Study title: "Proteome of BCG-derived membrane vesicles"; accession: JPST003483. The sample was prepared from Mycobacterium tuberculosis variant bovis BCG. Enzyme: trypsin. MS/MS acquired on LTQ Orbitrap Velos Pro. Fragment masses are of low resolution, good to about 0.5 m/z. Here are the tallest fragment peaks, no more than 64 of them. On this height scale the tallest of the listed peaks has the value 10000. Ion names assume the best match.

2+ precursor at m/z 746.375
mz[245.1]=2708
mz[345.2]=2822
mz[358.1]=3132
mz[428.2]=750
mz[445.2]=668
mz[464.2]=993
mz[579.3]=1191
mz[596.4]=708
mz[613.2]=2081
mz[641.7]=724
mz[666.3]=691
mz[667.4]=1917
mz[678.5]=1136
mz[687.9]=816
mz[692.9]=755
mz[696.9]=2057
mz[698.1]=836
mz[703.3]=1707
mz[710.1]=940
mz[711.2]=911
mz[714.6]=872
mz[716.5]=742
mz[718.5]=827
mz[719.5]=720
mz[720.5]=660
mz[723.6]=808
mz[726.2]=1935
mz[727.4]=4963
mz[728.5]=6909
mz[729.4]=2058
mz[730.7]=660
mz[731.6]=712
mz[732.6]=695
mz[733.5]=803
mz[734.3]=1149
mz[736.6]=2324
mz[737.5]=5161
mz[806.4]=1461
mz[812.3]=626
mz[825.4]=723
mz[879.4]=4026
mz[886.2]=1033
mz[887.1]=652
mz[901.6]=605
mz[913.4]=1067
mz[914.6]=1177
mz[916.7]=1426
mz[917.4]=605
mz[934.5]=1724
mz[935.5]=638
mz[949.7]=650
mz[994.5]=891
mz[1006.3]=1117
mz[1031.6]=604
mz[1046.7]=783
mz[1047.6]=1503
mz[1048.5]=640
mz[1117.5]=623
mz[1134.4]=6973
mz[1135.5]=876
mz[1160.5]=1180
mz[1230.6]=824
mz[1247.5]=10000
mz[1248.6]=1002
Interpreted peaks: 245.1 (y2); 358.1 (y3); 667.4 (y6); 879.4 (y8); 994.5 (y9); 613.2 (b6); 710.1 (b7); 825.4 (b8); 1134.4 (b11); 1247.5 (b12); 1117.5 (b11-NH3); 1230.6 (b12-NH3); 737.5 (precursor-H2O^2+); 1135.5 (b11 13C); 1248.6 (b12 13C)
Match: NAPQSDPDPLVLPE
How sure: 0.90
Monoisotopic mass: 1490.7253 Da; Matched intensity: 41%; Backbone bonds with an ion: 6 of 13; Source protein: Uncharacterized membrane protein Rv0364 (Rv0364, P9WP09); Location: 214-227; Species: Mycobacterium tuberculosis; Residues the ladder does not order: N1-S5, P9-V11, P13-E14